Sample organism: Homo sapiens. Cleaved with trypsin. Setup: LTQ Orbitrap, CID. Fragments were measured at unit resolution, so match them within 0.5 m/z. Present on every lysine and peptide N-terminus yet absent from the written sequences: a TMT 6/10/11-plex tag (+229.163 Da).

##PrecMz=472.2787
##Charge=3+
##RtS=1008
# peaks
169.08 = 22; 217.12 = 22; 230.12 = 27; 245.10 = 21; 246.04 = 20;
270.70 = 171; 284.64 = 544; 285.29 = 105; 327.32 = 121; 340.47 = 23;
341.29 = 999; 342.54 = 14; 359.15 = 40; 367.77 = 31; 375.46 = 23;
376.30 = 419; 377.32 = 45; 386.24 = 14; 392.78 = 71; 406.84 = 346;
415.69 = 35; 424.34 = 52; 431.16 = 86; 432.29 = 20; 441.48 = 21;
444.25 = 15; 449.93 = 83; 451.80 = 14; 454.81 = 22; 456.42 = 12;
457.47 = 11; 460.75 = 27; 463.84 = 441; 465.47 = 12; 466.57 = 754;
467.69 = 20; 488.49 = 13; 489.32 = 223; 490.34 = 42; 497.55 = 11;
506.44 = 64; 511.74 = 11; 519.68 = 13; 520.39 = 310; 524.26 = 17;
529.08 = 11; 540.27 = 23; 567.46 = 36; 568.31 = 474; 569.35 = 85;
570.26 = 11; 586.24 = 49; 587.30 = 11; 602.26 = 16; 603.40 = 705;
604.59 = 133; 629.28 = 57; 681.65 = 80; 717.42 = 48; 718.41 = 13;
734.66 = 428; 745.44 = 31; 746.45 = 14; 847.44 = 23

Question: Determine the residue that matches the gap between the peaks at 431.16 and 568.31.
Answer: A residue mass of 137.06, that of histidine (H), matches the observed gap of 137.15.

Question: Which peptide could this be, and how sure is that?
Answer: SGGHLMNLK [99%]

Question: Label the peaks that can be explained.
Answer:
  284.64 b4(2+)
  341.29 b5(2+)
  367.77 y4(2+)
  376.30 y1
  377.32 y1 M+1
  406.84 b6(2+)
  424.34 y5(2+)
  431.16 b3
  432.29 b3 M+1
  463.84 b7(2+)
  466.57 prec-H2O(3+)
  489.32 y2
  490.34 y2 M+1
  520.39 b8(2+)
  568.31 b4
  569.35 b4 M+1
  603.40 y3
  604.59 y3 M+1
  734.66 y4
  847.44 y5